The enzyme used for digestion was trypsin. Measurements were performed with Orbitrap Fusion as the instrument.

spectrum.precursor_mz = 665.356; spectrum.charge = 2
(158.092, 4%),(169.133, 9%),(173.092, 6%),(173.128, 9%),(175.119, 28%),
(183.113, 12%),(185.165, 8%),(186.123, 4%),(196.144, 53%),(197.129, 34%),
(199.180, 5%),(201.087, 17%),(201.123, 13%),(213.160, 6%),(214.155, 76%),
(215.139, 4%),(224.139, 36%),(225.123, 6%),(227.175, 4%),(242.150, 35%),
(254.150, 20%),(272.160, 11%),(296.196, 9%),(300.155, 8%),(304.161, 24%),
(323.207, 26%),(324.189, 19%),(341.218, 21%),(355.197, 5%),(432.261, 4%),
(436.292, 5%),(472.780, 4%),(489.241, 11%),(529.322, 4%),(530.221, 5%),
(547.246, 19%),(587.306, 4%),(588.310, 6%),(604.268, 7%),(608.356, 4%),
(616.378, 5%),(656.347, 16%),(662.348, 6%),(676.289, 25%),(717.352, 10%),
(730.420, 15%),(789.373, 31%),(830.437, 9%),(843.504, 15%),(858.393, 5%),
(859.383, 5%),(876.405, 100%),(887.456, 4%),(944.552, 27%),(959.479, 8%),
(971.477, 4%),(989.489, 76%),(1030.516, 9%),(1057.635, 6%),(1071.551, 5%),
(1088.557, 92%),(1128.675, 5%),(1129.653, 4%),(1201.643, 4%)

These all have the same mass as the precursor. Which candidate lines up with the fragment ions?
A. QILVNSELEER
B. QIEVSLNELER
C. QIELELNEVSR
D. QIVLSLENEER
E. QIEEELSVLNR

Answer: D, QIVLSLENEER.

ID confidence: 0.99
Fragment ions:
175.119  y1
304.161  y2
547.246  y4
676.289  y5
789.373  y6
876.405  y7
989.489  y8
1088.557  y9
1201.643  y10
242.150  b2
341.218  b3
158.092  y1-17
530.221  y4-17
858.393  y7-18
859.383  y7-17
971.477  y8-18
224.139  b2-18
225.123  b2-17
323.207  b3-18
324.189  b3-17
436.292  b4-18
214.155  a2
656.347  prec-18^2+
173.128  int LS-28
183.113  int LS-18
185.165  int IV-28
201.123  int LS
213.160  int IV
Likely co-fragmented peptide: AEVAELLDGQER, 2+, precursor 665.34. Ions: b2 201.087, b3 300.155, y4 489.241, y5 604.268, y6 717.352, y7 830.437, y8 959.479, y9 1030.516